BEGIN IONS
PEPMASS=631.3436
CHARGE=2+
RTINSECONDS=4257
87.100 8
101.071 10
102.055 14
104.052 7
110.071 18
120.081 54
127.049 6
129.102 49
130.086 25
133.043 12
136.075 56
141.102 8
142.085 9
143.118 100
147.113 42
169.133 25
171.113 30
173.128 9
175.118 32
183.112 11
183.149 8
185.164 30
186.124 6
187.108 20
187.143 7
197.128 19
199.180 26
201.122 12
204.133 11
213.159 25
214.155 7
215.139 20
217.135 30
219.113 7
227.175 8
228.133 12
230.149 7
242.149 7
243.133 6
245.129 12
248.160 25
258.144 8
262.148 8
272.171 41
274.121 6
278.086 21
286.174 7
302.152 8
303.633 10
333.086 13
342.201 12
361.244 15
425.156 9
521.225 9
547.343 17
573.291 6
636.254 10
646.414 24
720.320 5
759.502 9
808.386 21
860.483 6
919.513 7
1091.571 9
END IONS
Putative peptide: GLGDC[Carbamidomethyl]LVK[Carboxymethyl]ITK
Estimated probability: 75%
Observed mass: 1260.673 Da
Annotated peaks: 129.102 = y(1)-H2O+; 130.086 = y(1)-NH3+; 133.043 = C(cam) immonium; 143.118 = a(2)+; 147.113 = y(1)+; 171.113 = b(2)+; 228.133 = b(3)+; 230.149 = y(2)-H2O+; 248.160 = y(2)+; 333.086 = int GDC[Carbamidomethyl]; 361.244 = y(3)+; 547.343 = y(4)+; 646.414 = y(5)+; 759.502 = y(6)+; 1091.571 = y(9)+

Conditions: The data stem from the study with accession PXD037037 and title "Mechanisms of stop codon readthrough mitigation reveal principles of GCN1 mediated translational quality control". The study covers Caenorhabditis elegans and Homo sapiens. The sample was digested using trypsin. The instrument in this experiment was Q Exactive HF; ions were fragmented by HCD.